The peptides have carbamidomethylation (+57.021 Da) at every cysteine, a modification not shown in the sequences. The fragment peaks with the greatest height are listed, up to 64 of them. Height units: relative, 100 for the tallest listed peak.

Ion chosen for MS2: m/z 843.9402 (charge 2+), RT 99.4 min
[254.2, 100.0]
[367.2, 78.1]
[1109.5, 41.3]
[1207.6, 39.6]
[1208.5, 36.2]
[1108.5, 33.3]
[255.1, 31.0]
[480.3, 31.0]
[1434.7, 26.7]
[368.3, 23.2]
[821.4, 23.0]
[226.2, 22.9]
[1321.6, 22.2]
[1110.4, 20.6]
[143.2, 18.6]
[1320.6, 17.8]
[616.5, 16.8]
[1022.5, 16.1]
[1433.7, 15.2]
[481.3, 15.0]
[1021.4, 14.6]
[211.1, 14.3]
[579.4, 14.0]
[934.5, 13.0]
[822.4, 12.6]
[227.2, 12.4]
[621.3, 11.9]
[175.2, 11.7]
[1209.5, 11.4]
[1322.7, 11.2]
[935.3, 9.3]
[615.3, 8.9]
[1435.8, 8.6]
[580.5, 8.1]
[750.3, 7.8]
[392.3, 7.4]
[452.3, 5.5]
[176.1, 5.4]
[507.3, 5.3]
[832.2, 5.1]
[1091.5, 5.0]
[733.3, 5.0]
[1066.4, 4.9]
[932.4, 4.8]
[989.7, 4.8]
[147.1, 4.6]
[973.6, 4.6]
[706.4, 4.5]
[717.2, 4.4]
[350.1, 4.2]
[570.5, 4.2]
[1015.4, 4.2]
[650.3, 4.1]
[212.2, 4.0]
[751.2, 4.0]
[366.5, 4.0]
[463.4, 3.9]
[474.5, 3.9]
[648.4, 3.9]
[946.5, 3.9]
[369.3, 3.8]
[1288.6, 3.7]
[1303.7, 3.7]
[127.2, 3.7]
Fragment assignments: 254.2 (b2), 367.2 (b3), 1207.6 (y11), 1208.5 (y11 isotope), 1108.5 (y10), 480.3 (b4), 368.3 (b3 isotope), 821.4 (y7), 226.2 (a2), 1320.6 (y12), 1433.7 (y13), 1021.4 (y9), 579.4 (b5), 934.5 (y8), 822.4 (y7 isotope), 621.3 (y5), 935.3 (y8 isotope), 750.3 (y6), 392.3 (y3), 452.3 (a4), 507.3 (y4), 1091.5 (y10-NH3), 733.3 (y6-NH3), 147.1 (y1), 350.1 (b3-NH3), 751.2 (y6 isotope), 463.4 (b4-NH3), 648.4 (b6-H2O), 1303.7 (y12-NH3)
Top hit: [Delta:H(2)C(2)]-VQLIVSSIAENDNMK (80%)
Observed mass: 1685.866 Da

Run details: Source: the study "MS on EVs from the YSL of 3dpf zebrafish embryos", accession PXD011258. The specimen is from Danio rerio. The sample: material: extracellular vesicles. Digestion protease: trypsin. Fragmentation by HCD; spectra measured on LTQ Orbitrap. Fragment tolerance: 0.5 m/z.